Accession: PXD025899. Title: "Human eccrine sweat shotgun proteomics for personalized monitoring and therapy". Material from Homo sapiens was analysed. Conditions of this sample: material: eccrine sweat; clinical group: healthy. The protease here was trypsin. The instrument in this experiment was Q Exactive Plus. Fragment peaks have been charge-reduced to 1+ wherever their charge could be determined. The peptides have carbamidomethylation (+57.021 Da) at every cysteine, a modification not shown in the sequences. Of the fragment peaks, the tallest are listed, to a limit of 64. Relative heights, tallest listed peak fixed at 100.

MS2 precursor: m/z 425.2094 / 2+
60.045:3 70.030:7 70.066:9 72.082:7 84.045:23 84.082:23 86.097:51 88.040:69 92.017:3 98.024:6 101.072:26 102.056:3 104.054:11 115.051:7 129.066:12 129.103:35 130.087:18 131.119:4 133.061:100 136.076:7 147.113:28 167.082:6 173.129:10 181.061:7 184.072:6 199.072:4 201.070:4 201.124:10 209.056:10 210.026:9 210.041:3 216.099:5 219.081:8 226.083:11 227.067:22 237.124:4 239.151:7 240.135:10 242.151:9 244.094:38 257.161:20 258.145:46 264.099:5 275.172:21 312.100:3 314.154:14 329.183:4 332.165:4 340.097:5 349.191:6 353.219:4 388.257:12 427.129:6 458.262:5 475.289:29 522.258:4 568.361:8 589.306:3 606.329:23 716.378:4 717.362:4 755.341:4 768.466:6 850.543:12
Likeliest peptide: DQMSLQK - 0.99
Mods: none
Elemental formula: C34H60N10O13S
Monoisotopic mass: 848.4062 Da
Mass error: -2.3 ppm
Backbone bonds with an ion: 5 of 6
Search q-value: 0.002
Source protein: Secretoglobin family 1D member 2 (SCGB1D2, O95969)
Position in protein: 67-73
Cleavage: one end was not made by the enzyme
Order not fixed by the main ion series: D1-Q2
Explained peaks: 60.05 (immonium S); 84.05 (immonium Q-NH3); 84.08 (immonium K-NH3); 86.10 (immonium L/I); 88.04 (a1); 101.07 (immonium Q); 104.05 (immonium M); 129.10 (y1-H2O); 130.09 (y1-NH3); 147.11 (y1); 173.13 (SL-CO internal); 201.07 (MS-H2O internal); 201.12 (SL internal); 216.10 (a2); 219.08 (MS internal); 226.08 (b2-H2O); 227.07 (b2-NH3); 242.15 (LQ internal); 244.09 (b2); 257.16 (y2-H2O); 258.15 (y2-NH3); 275.17 (y2); 314.15 (MSL-H2O internal); 329.18 (SLQ internal); 332.17 (MSL internal); 388.26 (y3); 458.26 (y4-NH3); 475.29 (y4); 589.31 (y5-NH3); 606.33 (y5); 716.38 (y6-H2O); 717.36 (y6-NH3)